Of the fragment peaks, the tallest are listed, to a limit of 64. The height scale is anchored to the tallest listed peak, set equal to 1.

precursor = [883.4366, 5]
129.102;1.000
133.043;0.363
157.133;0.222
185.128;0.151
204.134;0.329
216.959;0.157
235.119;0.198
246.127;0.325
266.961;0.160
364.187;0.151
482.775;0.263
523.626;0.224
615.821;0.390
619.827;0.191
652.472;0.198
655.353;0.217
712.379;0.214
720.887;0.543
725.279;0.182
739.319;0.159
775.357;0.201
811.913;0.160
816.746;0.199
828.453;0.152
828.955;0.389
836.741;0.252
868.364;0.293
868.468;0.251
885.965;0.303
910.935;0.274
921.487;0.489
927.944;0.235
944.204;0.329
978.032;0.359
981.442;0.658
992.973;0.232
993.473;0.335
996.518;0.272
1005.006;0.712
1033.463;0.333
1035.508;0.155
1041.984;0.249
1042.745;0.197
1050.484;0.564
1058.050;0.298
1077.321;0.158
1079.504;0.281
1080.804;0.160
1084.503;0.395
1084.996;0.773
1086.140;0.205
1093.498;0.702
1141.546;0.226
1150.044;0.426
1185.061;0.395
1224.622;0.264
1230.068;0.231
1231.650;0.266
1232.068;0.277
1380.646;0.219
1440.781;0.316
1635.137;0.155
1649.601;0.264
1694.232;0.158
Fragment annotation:
- y2, 204.134
- y6, 655.353
- y8, 868.468
- y9, 996.518
- y11²⁺, 615.821
- y13, 1440.781
- y13²⁺, 720.887
- y14³⁺, 523.626
- y15²⁺, 828.453
- y16²⁺, 885.965
- y17²⁺, 921.487
- y18²⁺, 978.032
- y19²⁺, 1058.050
- b2, 185.128
- b6, 739.319
- b7, 868.364
- b8, 981.442
- b15²⁺, 927.944
- b18²⁺, 1093.498
- b19²⁺, 1150.044
- b20²⁺, 1230.068
- y1-H2O, 129.102
- y13-NH3²⁺, 712.379
- b18-H2O²⁺, 1084.503
- b18-NH3²⁺, 1084.996
- b19-NH3²⁺, 1141.546
- a2, 157.133
- internal PH, 235.119
- C(cam) immonium, 133.043
Matches: {"ALQHC[+57.0215]EELIQQYNRAEDSIC[+57.0215]LADSKPLPHQNVTNHVGK": "90%"}
Elemental formula: C187H298N58O62S2 | Precursor error: +1.7 ppm | Explained intensity: 54% | Protein: Wings apart-like protein homolog (WAPL, Q7Z5K2) | Protein positions: 887-924 | Neutral mass: 4412.147 Da | Order taken from the database: A1-L2, Q3-E6, I9-A15, E16-S18, P26-L27, P28-H29, N31-V32, T33-V36, G37-K38

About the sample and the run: Sampled organism(s): Homo sapiens. Sample conditions: clinical group: histologically normal; time: fetal; material: ovary; extract: basic reversed-phase peptide fractionation; method: basic reversed-phase fractionation, LTQ Orbitrap Elite; fraction: 11. The enzyme used for digestion was trypsin. How were the ions fragmented? By HCD.